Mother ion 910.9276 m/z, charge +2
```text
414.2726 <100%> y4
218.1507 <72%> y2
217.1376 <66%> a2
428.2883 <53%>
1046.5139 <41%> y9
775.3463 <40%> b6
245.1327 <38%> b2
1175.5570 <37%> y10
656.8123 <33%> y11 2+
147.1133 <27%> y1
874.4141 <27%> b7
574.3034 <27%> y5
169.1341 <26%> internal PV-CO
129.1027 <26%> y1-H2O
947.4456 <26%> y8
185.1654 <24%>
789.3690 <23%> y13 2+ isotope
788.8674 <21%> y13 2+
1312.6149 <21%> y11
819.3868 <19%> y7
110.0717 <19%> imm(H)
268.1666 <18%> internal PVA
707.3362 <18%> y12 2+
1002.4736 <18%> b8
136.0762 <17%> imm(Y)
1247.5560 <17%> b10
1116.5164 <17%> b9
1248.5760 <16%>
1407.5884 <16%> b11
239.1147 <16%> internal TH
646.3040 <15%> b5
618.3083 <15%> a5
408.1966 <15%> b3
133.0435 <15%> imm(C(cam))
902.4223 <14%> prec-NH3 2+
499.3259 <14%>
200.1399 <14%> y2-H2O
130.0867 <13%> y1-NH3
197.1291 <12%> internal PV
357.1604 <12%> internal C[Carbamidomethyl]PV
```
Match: MIYTHEVQNMC[Carbamidomethyl]PVAK (prob. 0.99)
Mods: carbamidomethylation on C11
Molecular formula: C78H125N21O23S3
Precursor error: -0.7 ppm
Share of listed intensity explained: 90%
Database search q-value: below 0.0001
Observed mass: 1819.841 Da
Residues the ladder does not order: M1-I2, P12-V13

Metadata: Sample details: organism: mouse cecal microbiota; treatment: 100% U-13C glucose labelling; medium: deoxygenated M9 medium with 0.3 g/L sodium thioglycolate; setting: anaerobic incubation. Digest: trypsin. The mass spectrometer used was Orbitrap Fusion Lumos, with HCD as the fragmentation method.